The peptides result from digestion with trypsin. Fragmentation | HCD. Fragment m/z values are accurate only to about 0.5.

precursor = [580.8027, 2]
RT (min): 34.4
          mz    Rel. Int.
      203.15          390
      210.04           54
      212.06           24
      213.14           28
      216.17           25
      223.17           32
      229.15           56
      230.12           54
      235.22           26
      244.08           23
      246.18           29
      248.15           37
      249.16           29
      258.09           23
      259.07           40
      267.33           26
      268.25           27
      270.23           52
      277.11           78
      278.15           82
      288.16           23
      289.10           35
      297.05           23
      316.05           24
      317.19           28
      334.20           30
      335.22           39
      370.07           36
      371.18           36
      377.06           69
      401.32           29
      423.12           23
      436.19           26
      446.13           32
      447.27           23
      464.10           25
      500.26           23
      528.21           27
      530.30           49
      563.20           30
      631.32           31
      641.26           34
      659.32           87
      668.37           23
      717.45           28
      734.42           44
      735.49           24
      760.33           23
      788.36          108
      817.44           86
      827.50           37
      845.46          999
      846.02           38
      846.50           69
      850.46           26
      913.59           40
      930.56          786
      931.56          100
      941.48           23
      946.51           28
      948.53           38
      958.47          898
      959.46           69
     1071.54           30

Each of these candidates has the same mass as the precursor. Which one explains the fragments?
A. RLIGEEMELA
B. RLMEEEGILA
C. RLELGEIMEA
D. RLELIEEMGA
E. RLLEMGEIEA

Candidate B.

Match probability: 99%
Annotated peaks: y2 at 203.15, b2 at 270.23, b3 at 401.32, b4 at 530.30, b5-H2O at 641.26, b5 at 659.32, b6 at 788.36, a7 at 817.44, b7 at 845.46, b8-NH3 at 941.48, b8 at 958.47, b8 iso1 at 959.46, b9 at 1071.54